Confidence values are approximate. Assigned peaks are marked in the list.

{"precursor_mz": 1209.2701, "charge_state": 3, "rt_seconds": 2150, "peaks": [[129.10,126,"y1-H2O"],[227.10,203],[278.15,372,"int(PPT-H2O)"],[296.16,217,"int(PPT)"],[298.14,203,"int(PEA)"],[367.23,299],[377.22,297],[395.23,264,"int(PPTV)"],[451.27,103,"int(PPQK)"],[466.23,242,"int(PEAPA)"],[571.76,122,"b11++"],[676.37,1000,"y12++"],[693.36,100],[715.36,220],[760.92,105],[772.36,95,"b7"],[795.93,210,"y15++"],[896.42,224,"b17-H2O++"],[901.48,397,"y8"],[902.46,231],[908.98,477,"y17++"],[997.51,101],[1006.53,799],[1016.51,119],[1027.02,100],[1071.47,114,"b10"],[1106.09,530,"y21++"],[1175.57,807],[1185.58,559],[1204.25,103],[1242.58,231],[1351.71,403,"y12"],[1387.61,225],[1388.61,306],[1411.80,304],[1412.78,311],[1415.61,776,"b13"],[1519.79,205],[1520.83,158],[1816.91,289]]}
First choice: VSRGDQESPDAC[Carbamidomethyl]LPPTVPEAPAPPQKPLNSQSQK
Posterior probability: 60%
Runners-up: nothing close
Neutral mass: 3624.788 Da

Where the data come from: Sampled organism(s): Homo sapiens. Conditions of this sample: strain: HEK293T; material: nuclear extract pull-down; extract: mononucleosome pull-down, in-gel digest; bait: H2AK119ub1 mononucleosome and unmodified H2A mononucleosome mixed. The proteins were cleaved with trypsin. Which instrument and fragmentation? Q Exactive and HCD.